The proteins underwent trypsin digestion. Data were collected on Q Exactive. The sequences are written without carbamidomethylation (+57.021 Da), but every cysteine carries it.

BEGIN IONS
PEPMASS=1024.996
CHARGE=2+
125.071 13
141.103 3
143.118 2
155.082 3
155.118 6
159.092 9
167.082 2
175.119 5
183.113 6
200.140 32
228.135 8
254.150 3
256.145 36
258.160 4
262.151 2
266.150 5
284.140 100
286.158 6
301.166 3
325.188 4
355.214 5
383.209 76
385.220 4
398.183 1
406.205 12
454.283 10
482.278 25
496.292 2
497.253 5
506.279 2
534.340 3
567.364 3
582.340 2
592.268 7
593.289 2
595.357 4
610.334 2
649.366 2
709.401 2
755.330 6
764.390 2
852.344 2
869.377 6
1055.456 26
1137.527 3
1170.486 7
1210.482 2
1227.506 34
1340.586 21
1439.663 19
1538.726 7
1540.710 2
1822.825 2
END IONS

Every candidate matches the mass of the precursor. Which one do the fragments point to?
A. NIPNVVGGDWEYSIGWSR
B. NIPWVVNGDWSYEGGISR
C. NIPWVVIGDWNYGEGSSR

C, sequence NIPWVVIGDWNYGEGSSR. b and y ions matched in the spectrum: 4 for A, 9 for B and 16 for C.

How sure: confident
Peak identities: 175.119 = y1 | 262.151 = y2 | 406.205 = y4 | 592.268 = y6 | 755.330 = y7 | 869.377 = y8 | 1055.456 = y9 | 1170.486 = y10 | 1227.506 = y11 | 1340.586 = y12 | 1439.663 = y13 | 1538.726 = y14 | 228.135 = b2 | 325.188 = b3 | 610.334 = b5 | 709.401 = b6 | 852.344 = y8-NH3 | 1210.482 = y11-NH3 | 200.140 = a2 | 582.340 = a5 | 383.209 = int(PWV) | 482.278 = int(PWVV) | 496.292 = int(IPWV) | 595.357 = int(PWVVI) | 159.092 = imm(W)